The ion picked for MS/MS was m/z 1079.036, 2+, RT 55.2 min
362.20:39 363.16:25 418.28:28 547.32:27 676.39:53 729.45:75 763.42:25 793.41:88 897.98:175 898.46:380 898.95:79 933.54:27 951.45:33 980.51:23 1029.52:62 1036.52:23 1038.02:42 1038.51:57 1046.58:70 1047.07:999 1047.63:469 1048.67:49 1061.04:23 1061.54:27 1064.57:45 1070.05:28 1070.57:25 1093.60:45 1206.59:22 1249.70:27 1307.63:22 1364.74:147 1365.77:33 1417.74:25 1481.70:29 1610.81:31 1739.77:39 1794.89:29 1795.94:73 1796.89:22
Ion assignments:
m/z 793.41: y_6
m/z 1206.59: y_10
m/z 1307.63: y_11 +T
m/z 1481.70: y_13 +SS
m/z 1610.81: y_14 +E
m/z 1739.77: y_15 +E
m/z 418.28: b_1 +(+304.21)-L
m/z 676.39: b_3 +EE
m/z 763.42: b_4 +S
m/z 951.45: b_6 +ST
m/z 1064.57: b_7 +I
m/z 1249.70: b_9 +GQ
m/z 1364.74: b_10 +D
m/z 933.54: b_6-H2O
m/z 1046.58: b_7-H2O
m/z 1070.05: prec-H2O²⁺
m/z 1365.77: b_10 iso1
Ranking:
#1 (+304.21)-LEESSTIGQDQTLM(+15.99)ER (0.99)
Mods: a TMTpro tag on the N-terminus and oxidation on M14 | Molecular formula: C82[13C]7H150N22[15N]2O35S | Bond coverage: 9 of 15 | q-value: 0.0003 | Protein: SRSF protein kinase 1 (SRPK1, Q96SB4) | Location: 330-345 | Species: Homo sapiens

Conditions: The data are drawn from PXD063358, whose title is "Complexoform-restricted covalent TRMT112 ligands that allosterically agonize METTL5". The sample under study is from Homo sapiens. The proteins underwent trypsin digestion. Precursor fragmentation: CID. Fragment tolerance: 0.5 m/z.